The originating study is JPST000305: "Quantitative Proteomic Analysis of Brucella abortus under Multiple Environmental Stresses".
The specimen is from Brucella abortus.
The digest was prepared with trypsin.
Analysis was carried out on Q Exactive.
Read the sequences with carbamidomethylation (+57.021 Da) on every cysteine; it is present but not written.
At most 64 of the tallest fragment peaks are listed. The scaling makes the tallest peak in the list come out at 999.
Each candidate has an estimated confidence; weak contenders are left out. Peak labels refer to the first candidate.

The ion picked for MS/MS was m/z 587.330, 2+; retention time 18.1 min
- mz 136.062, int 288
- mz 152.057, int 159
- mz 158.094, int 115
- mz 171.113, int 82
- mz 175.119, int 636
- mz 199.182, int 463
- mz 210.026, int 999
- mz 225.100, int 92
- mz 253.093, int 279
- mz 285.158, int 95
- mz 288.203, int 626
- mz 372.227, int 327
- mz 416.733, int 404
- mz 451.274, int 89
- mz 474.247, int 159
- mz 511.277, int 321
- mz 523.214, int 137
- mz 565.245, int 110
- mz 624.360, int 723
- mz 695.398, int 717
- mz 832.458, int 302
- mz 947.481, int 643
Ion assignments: 175.119 (y1), 511.277 (y4), 624.360 (y5), 695.398 (y6), 832.458 (y7), 416.733 (y7++), 947.481 (y8), 474.247 (y8++), 158.094 (y1-NH3), 199.182 (a2), 225.100 (internal-DH-CO), 253.093 (internal-DH)
ID: LIDHALAQHR (99%)
PTMs: none
Calculated monoisotopic mass: 1172.6414 Da
Matched intensity: 63%
Bond coverage: 6 of 9
Species: Brucella abortus
Measured neutral mass: 1172.645 Da